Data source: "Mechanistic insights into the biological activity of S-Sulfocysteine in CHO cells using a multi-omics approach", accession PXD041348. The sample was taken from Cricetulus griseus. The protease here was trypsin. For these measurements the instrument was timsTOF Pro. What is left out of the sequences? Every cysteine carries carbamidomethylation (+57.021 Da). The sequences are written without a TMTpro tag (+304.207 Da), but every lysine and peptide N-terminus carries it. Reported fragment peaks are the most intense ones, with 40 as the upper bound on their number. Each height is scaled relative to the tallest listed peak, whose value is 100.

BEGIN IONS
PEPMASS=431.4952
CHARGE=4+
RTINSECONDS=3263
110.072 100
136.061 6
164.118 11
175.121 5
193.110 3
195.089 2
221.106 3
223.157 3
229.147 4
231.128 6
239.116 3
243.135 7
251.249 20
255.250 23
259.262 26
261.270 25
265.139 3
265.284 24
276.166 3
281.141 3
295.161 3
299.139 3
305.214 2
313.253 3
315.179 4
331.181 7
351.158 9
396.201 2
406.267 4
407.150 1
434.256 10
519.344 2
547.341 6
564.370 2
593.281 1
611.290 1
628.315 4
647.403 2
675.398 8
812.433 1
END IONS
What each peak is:
  110.07 immonium H
  175.12 y1
  276.17 y2
  305.21 intact tag
  396.20 y3-NH3
  434.26 b1
  519.34 a2
  547.34 b2
  611.29 y6-NH3
  628.32 y6
  647.40 a3
  675.40 b3
  812.43 y8
Best match: ELQHVALGGTHTR (very strong)
Mods: only the fixed ones
Chemical formula: C68[13C]7H124N22[15N]2O22
Theoretical neutral mass: 1721.9498 Da
Share of listed intensity explained: 41%
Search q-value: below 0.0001
Precursor neutral mass: 1721.952 Da